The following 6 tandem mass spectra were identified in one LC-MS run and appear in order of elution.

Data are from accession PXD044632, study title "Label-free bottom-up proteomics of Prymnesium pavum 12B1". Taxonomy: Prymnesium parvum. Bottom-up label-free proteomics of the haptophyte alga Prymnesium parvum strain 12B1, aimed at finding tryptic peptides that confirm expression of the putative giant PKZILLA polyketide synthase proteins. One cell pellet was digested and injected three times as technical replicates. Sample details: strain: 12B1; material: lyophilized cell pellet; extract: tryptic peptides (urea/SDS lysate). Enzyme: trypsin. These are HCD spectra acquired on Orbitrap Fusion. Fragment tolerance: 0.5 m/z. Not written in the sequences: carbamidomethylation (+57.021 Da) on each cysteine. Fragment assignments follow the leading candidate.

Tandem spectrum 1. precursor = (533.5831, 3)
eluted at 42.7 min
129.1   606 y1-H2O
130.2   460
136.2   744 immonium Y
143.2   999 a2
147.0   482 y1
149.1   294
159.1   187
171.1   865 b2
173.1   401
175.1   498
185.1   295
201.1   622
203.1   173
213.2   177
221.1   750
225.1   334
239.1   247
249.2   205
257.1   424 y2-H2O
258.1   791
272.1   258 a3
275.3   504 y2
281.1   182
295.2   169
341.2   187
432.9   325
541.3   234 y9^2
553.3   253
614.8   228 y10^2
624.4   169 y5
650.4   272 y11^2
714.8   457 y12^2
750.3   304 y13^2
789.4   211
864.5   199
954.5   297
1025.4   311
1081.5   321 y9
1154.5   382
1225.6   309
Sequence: VAEAFGEDRYADQK [almost certain, 99%]
Molecular formula: C69H103N19O25
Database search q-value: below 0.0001
Protein: J domain-containing protein (AB1Y20_019607, A0AB34JWD4)

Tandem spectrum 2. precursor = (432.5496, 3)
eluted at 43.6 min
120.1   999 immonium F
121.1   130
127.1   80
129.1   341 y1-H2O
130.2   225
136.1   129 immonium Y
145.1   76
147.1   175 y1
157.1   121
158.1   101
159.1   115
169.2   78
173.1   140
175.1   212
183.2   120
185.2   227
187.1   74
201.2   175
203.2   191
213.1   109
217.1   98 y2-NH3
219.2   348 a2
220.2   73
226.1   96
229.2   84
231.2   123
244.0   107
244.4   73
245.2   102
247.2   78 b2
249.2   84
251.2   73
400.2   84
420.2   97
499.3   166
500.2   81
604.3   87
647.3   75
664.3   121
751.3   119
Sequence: VFPPGHYYTSK [highly likely, 90%]
Molecular formula: C63H86N14O16
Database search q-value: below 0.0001
Protein: asparagine synthase (glutamine-hydrolyzing) (AB1Y20_021799, A0AB34JMG7)

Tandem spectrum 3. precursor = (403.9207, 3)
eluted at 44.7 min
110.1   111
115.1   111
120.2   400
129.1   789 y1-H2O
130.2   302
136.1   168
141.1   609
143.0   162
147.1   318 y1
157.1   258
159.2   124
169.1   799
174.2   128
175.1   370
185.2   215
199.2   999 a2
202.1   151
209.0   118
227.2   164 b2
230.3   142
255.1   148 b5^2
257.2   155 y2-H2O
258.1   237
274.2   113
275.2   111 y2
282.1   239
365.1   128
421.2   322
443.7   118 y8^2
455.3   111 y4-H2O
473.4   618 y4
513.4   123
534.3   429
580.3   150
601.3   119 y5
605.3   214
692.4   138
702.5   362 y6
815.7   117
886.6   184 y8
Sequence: LLPALTKPTQK [almost certain, 99%]
Molecular formula: C56H100N14O15
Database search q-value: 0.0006
Protein: MHD domain-containing protein (AB1Y20_010005, A0AB34K5U6)

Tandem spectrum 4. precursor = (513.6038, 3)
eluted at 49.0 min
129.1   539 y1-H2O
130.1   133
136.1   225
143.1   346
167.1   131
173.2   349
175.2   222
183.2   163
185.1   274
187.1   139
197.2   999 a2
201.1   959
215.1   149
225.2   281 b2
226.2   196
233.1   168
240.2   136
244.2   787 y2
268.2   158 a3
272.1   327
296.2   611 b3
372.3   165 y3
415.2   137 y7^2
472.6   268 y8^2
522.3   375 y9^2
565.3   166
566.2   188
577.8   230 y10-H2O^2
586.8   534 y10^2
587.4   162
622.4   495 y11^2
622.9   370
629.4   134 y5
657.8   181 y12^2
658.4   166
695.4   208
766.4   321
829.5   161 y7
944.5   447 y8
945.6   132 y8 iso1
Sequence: [Gln->pyro-Glu]-QLAAEVDAEKEKPK [almost certain, 99%]
Molecular formula: C67H111N17O24
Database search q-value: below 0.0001
Protein: PDZ domain-containing protein (AB1Y20_020239, A0AB34JUI5)

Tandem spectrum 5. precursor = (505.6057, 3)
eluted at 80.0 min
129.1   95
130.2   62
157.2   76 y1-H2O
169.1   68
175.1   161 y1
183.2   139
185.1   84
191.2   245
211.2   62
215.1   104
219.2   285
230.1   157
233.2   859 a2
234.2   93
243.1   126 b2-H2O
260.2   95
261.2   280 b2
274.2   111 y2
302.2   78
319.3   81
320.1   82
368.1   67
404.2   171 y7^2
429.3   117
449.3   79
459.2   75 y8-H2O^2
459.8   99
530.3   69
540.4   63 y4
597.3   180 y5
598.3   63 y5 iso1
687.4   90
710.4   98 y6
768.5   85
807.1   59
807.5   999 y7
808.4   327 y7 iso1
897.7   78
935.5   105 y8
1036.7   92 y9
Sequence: FLAFTQPLGHEVR [almost certain, 99%]
Molecular formula: C71H107N19O18
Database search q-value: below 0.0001
Protein: Uncharacterized protein (AB1Y20_022536, A0AB34JJ51)

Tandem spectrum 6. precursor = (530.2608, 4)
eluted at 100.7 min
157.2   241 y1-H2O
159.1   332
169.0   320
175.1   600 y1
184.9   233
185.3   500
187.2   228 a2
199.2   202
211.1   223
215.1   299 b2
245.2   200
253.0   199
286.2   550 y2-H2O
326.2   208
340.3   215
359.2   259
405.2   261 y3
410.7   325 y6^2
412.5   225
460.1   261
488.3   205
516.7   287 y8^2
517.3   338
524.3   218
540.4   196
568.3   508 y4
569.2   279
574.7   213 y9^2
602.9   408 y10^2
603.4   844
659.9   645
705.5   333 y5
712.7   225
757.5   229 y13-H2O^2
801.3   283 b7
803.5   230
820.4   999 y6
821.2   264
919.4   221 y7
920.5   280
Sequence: VDDKETLLGDLVDHYTER [almost certain, 99%]
Molecular formula: C91H144N24O34
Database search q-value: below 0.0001
Protein: Glutamate--cysteine ligase (AB1Y20_020018, A0AB34JW61)